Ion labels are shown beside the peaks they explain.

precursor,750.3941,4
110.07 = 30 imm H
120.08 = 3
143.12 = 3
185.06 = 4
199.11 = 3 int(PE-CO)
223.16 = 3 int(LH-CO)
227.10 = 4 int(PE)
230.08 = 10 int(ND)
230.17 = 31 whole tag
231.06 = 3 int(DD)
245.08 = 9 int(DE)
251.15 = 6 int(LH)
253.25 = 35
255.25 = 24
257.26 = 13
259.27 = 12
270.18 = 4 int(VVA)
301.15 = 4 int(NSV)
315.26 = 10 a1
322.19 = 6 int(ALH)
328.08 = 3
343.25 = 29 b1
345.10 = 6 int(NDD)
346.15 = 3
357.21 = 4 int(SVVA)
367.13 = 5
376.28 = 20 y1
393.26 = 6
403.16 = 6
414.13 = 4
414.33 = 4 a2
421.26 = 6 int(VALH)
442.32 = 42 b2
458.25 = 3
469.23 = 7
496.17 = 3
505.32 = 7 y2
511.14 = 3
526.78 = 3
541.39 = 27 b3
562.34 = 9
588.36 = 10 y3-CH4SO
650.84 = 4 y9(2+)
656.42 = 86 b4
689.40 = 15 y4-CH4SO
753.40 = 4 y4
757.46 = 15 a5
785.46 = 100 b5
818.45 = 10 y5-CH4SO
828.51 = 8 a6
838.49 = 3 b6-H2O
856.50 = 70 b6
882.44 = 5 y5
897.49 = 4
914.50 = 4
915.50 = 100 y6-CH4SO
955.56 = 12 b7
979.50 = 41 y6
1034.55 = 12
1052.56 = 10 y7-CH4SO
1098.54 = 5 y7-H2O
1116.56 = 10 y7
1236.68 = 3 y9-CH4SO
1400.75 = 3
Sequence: (+229.16)-LVVDEAVNDDNSVVALHPETM(+15.99)EK(+229.16) (prob. 0.99)
Mods: a TMT 6/10/11-plex tag on the N-terminus, oxidation on M21 and a TMT 6/10/11-plex tag on K23
Chemical formula: C123[13C]8H214N30[15N]2O45S
Calculated monoisotopic mass: 2997.5371 Da
Precursor error: +3.4 ppm
Explained intensity: 82%
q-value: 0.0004
Observed mass: 2997.547 Da

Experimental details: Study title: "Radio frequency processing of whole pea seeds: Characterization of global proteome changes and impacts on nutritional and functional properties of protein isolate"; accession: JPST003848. Sample origin: Lathyrus oleraceus subsp. oleraceus. Experimental condition: material: seed protein isolate. Proteins were proteolysed with trypsin. Analysis was carried out on Q Exactive.